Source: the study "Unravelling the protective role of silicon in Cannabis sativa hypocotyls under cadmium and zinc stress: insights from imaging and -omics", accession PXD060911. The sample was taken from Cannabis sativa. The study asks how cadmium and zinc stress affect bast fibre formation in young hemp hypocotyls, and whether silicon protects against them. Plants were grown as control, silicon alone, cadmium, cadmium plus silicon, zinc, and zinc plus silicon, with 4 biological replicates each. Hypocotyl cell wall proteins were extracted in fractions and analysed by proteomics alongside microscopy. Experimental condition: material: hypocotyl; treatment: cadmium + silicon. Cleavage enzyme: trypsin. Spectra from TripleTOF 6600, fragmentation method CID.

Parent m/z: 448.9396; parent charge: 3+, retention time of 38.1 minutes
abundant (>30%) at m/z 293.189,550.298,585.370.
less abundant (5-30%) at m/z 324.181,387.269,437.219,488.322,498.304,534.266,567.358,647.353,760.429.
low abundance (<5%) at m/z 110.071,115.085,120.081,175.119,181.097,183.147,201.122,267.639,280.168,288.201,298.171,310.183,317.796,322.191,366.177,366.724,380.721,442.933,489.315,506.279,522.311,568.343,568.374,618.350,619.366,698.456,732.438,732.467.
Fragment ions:
y1 +R 175.119
y2 +I 288.201
y3 +V 387.269
y4 +T 488.322
y5 +P 585.370
y5++ 293.189
y6 +L 698.456
b3 +IDH 366.177
b4 +A 437.219
b5 +L 550.298
b6 +P 647.353
b6++ 324.181
b7 +L 760.429
b7++ 380.721
y5-H2O 567.358
y5-NH3 568.343
a2 201.122
a7 732.438
parent-H2O+++ 442.933
Imm-H 110.071
Best hit: IDHALPLPTVIR
P(correct): 0.99
Competing matches: -
Modifications: none; Monoisotopic mass: 1343.7925 Da; Explained intensity: 82%; Backbone bonds with an ion: 9 of 11; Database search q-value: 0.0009; Observed mass: 1343.797 Da; Order not shown by the fragments: I1-H3